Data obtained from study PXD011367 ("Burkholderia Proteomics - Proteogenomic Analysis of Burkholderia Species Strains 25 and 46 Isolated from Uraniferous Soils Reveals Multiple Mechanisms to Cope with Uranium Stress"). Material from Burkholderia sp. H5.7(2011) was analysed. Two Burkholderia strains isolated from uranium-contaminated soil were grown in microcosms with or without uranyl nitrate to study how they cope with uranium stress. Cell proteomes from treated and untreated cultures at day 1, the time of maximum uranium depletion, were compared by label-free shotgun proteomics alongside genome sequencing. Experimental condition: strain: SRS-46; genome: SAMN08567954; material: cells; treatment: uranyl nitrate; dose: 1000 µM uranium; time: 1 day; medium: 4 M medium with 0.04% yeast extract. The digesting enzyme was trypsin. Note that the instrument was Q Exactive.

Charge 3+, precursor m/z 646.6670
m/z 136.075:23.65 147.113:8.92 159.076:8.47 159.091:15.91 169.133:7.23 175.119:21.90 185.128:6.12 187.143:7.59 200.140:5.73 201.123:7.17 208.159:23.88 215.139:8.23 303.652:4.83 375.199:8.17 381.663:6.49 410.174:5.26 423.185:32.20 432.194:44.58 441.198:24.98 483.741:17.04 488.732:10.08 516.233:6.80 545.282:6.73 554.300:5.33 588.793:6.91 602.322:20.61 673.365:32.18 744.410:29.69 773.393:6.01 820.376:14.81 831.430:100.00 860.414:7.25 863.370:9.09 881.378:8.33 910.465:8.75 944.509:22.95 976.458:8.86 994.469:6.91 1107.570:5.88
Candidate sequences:
  (carb)-PHTHYTTLISAANLAER, probability 85%
  none of these, probability 15%
Modified residues: carbamylation on the N-terminus | Elemental formula: C84H132N26O27 | Calculated mass: 1936.9755 Da | Error: +1.9 ppm | Intensity explained: 74% | Cleavages seen: 9 of 16 | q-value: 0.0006
Interpreted peaks: 831.430: y8 | 432.194: b7-H2O 2+ | 673.365: y6 | 744.410: y7 | 441.198: b7 2+ | 136.075: imm. Y | 944.509: y9 | 175.119: y1 | 602.322: y5 | 488.732: b8-H2O 2+ | 863.370: b7-H2O | 976.458: b8-H2O | 159.076: int. SA | 881.378: b7 | 215.139: int. TL | 375.199: y3 | 187.143: int. TL-CO | 201.123: int. IS | 588.793: b10-H2O 2+ | 994.469: b8 | 516.233: b4 | 545.282: b9-H2O 2+ | 381.663: b6-H2O 2+ | 185.128: int. LA | 773.393: b14-H2O 2+ | 1107.570: b9